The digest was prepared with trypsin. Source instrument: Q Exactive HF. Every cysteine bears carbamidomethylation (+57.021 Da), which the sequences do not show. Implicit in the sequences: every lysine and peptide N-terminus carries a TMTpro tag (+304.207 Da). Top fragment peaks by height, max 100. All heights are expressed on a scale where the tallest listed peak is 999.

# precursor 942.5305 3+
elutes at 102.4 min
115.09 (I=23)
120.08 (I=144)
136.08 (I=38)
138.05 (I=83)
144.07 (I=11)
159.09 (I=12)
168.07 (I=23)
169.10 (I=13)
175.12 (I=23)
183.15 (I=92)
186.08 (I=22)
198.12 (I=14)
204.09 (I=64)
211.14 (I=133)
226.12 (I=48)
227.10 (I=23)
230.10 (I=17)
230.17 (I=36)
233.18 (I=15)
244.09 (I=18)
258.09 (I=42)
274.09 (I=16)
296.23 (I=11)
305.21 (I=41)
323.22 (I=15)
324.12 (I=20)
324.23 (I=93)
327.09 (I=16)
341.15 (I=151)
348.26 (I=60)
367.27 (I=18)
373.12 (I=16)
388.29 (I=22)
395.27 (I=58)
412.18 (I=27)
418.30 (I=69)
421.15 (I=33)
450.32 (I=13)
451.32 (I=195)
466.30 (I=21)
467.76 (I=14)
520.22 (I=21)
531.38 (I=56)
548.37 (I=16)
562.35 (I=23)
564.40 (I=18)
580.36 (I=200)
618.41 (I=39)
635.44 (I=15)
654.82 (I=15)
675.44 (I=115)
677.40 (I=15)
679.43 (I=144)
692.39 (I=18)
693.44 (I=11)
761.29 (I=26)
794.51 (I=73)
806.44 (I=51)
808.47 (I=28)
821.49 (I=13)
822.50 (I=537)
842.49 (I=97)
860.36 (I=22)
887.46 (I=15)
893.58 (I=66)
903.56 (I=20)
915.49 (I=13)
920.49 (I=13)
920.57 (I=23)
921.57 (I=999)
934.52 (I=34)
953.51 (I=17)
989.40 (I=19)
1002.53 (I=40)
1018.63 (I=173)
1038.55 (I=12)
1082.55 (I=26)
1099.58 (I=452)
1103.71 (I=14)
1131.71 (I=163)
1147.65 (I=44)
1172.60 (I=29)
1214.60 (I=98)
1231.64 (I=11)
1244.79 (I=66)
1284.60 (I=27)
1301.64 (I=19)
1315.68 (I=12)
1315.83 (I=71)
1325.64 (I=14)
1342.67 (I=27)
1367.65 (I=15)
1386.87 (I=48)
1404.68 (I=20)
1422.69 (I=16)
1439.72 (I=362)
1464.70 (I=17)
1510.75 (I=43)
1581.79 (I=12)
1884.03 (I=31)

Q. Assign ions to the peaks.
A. 451.32 [y1]; 580.36 [y2]; 679.43 [y3]; 842.49 [y4]; 1002.53 [y5]; 1099.58 [y6]; 1214.60 [y7]; 1342.67 [y8]; 1439.72 [y9]; 1510.75 [y10]; 1581.79 [y11]; 418.30 [b1]; 531.38 [b2]; 618.41 [b3]; 675.44 [b4]; 822.50 [b5]; 921.57 [b6]; 1018.63 [b7]; 1131.71 [b8]; 1244.79 [b9]; 1315.83 [b10]; 1386.87 [b11]; 562.35 [y2-H2O]; 1082.55 [y6-NH3]; 1325.64 [y8-NH3]; 1422.69 [y9-NH3]; 903.56 [b6-H2O]; 794.51 [a5]; 893.58 [a6]; 1103.71 [a8]; 169.10 [internal AP]; 183.15 [internal PL-CO]; 198.12 [internal PQ-CO]; 211.14 [internal PL]; 226.12 [internal PQ]; 230.10 [internal PC-CO]; 244.09 [internal QD]; 258.09 [internal PC]; 324.23 [internal PLL]; 341.15 [internal PQD]; 373.12 [internal DPC]; 395.27 [internal PLLA]; 412.18 [internal APQD]; 421.15 [internal PCY]; 466.30 [internal PLLAA]; 520.22 [internal PCYV]; 761.29 [internal PQDPCY]; 120.08 [immonium F]; 136.08 [immonium Y]; 305.21 [cleaved tag]

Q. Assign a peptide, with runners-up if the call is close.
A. LLSGFVPLLAAPQDPCYVEK (prob. 0.99)

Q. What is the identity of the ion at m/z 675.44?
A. The peak at m/z 675.44 is assigned to b4, which represents the first 4 residues (LLSG), charge 1+.

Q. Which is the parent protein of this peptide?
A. Telomerase-binding protein EST1A (Smg6, A6HGP2), residues 1149 to 1168.